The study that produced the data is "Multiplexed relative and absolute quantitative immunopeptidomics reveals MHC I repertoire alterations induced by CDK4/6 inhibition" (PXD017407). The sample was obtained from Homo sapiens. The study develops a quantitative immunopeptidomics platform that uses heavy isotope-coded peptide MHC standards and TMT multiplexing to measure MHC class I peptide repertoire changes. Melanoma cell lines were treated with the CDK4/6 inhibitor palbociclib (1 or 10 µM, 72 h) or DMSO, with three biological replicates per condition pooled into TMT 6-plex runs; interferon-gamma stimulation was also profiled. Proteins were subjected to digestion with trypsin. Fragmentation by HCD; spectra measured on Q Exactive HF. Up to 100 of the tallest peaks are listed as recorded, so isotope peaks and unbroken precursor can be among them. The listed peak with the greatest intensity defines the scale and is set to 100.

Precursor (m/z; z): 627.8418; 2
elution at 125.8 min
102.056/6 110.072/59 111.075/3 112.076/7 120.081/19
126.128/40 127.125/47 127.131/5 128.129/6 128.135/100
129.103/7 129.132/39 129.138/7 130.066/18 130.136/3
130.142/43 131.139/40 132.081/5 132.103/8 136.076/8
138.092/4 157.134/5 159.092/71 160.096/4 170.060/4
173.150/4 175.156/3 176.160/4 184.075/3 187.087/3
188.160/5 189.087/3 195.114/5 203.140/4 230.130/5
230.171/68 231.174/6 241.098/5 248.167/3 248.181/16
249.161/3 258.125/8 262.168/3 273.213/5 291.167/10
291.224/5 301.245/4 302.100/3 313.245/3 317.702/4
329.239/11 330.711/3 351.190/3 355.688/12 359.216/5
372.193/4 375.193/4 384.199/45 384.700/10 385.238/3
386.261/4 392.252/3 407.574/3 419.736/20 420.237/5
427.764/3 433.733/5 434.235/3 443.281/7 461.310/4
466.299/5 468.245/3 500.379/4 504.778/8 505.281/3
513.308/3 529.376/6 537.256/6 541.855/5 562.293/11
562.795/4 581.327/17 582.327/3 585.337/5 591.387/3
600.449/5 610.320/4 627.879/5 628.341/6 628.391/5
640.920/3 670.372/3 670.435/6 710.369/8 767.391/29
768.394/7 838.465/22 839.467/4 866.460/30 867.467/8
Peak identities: 132.103 is y1, 203.140 is y2, 329.239 is b1, 466.299 is b2, 581.327 is b3, 710.369 is b4, 355.688 is b4 2+, 767.391 is b5, 384.199 is b5 2+, 866.460 is b6, 433.733 is b6 2+, 562.293 is b8 2+, 375.193 is b5-H2O 2+, 301.245 is a1, 838.465 is a6, 230.130 is int. WA-CO, 258.125 is int. WA, 302.100 is int. DEG, 102.056 is imm(E), 110.072 is imm(H), 159.092 is imm(W), 230.171 is tag ion, 126.128 is reporter ion, 127.125 is reporter ion, 127.131 is reporter ion, 128.129 is reporter ion, 128.135 is reporter ion, 129.132 is reporter ion, 129.138 is reporter ion, 130.136 is reporter ion, 130.142 is reporter ion, 131.139 is reporter ion, 111.075 is imm(H) 13C, 160.096 is imm(W) 13C, 231.174 is tag ion 13C, 384.700 is b5 2+ 13C, 434.235 is b6 2+ 13C, 562.795 is b8 2+ 13C, 582.327 is b3 13C, 768.394 is b5 13C, 839.467 is a6 13C, 867.467 is b6 13C
Suggested sequence: [+229.1629]-VHDEGVWAL
How sure: 99%
Modifications: a TMT 6/10/11-plex tag on the N-terminus | Chemical formula: C55[13C]4H88N13[15N]O16 | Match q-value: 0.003 | Residues the ladder does not order: none